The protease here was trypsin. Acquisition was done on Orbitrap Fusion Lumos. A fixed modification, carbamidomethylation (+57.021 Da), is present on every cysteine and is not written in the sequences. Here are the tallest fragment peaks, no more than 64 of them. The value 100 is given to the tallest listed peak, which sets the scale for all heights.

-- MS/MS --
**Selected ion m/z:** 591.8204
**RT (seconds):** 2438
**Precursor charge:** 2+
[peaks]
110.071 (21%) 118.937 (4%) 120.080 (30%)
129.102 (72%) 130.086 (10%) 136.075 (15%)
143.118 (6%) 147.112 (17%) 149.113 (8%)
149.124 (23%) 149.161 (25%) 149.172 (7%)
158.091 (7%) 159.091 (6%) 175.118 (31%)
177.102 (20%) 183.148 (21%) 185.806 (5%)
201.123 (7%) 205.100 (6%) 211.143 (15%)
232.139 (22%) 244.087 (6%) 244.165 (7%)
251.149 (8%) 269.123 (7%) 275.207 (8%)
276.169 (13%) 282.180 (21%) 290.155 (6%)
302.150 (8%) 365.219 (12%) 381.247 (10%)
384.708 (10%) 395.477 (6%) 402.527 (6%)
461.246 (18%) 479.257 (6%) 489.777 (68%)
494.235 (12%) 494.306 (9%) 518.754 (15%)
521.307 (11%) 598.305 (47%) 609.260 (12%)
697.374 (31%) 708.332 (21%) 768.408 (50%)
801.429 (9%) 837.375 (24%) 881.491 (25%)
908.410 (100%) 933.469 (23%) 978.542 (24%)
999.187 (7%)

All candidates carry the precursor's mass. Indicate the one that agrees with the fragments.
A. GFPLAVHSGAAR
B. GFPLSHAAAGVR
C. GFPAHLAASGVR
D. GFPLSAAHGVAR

GFPLAVHSGAAR, choice A. How many b and y ions does each candidate match? 11 for A, 8 for B, 6 for C and 8 for D.

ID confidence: 99%
Ion assignments: 175.118 [y1]; 461.246 [y5]; 598.305 [y6]; 697.374 [y7]; 768.408 [y8]; 384.708 [y8++]; 881.491 [y9]; 978.542 [y10]; 489.777 [y10++]; 205.100 [b2]; 302.150 [b3]; 158.091 [y1-NH3]; 177.102 [a2]; 282.180 [internal-PLA]; 381.247 [internal-PLAV]; 110.071 [H immonium]; 120.080 [F immonium]